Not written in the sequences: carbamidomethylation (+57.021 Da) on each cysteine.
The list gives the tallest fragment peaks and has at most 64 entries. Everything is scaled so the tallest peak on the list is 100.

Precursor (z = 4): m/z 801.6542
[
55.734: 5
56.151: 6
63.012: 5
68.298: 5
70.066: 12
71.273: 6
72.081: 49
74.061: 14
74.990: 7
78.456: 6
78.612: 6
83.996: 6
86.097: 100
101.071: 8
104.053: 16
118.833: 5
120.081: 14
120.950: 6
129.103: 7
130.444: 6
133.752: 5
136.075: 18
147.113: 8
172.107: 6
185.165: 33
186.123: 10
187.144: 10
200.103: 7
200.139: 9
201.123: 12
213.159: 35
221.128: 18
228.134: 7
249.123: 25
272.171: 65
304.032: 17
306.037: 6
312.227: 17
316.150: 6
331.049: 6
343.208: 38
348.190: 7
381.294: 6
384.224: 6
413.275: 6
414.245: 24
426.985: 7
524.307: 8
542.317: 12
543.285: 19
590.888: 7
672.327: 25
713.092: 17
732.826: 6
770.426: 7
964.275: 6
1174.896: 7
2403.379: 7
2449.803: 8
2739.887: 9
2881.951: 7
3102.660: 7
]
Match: VIVTEIDPINALQAAMAGYEVTTMEEAAPR
Confidence in the match: probable, 90%
Competing matches: none
Molecular formula: C139H227N35O47S2
Calculated monoisotopic mass: 3202.5890 Da
Precursor mass error: -0.4 ppm
Share of listed intensity explained: 65%
Cleavages seen: 10 of 29
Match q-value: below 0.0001
Source protein: Adenosylhomocysteinase (CNAG_00886, J9VRJ9)
Protein positions: 238-267
Order taken from the database: V1-I2, I6-D7, P8-M24, P29-R30
Marked peaks: 70.07 is immonium P; 72.08 is immonium V; 74.06 is immonium T; 86.10 is immonium L/I; 101.07 is immonium Q; 104.05 is immonium M; 136.08 is immonium Y; 172.11 is y3^2+; 185.17 is a2; 200.10 is int. QA; 200.14 is int. IN-28; 201.12 is int. VT; 213.16 is b2; 228.13 is int. IN; 272.17 is y2; 312.23 is b3; 343.21 is y3; 384.22 is int. ALQA; 413.28 is b4; 414.25 is y4; 524.31 is b5-18; 542.32 is b5; 543.29 is y5; 672.33 is y6; 770.43 is b7

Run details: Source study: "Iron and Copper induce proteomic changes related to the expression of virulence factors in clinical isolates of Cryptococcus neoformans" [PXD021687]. Sample organism: Cryptococcus neoformans VNI. Conditions of this sample: strain: clinical isolate 2807 (VNI); material: cytoplasmic protein extract of yeast cells; medium: minimal medium. The peptides result from digestion with trypsin. Instrument of acquisition: Q Exactive HF.